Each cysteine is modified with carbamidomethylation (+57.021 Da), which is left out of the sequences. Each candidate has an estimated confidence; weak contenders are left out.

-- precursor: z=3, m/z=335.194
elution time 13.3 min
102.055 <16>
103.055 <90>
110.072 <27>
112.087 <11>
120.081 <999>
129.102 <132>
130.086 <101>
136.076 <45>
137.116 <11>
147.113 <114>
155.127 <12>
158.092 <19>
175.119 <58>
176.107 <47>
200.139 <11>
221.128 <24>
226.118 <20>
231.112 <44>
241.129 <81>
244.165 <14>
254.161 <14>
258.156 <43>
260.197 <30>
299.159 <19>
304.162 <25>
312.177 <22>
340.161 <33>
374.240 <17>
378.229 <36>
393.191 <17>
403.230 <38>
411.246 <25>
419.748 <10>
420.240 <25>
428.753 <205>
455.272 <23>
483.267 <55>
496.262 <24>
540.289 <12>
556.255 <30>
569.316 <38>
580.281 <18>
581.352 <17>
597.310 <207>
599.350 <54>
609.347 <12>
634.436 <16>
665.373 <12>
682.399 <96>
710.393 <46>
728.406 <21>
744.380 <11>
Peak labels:
* 147.113 = y1+
* 260.197 = y2+
* 374.240 = y3+
* 599.350 = y5+
* 378.229 = y6++
* 428.753 = y7++
* 744.380 = b6+
* 129.102 = y1-H2O+
* 130.086 = y1-NH3+
* 419.748 = y7-H2O++
* 420.240 = y7-NH3++
* 231.112 = b2-H2O+
* 221.128 = a2+
* 226.118 = int. PQ
* 254.161 = int. RP
* 258.156 = int. TR
* 340.161 = int. PQN
* 483.267 = int. TRPQ
* 496.262 = int. RPQN
* 112.087 = imm(R-NH3)
* 120.081 = imm(F)
Peptide call: FTRPQNLK
P(correct): 99%
Molecular formula: C45H74N14O12
Calculated monoisotopic mass: 1002.5611 Da
Intensity explained: 64%
Cleavages seen: 6 of 7
From protein: Poly(ADP-ribose) glycohydrolase (PARG, Q86W56)
Position in protein: 547-554
Protein's organism: Homo sapiens
Residues the ladder does not order: P4-Q5

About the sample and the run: Source species: Homo sapiens. Sample conditions: strain: HEK293; material: cells; extract: total proteome; method: SILAC labelling; fraction: 08. Digestion protease: trypsin. Method used for fragmentation: HCD.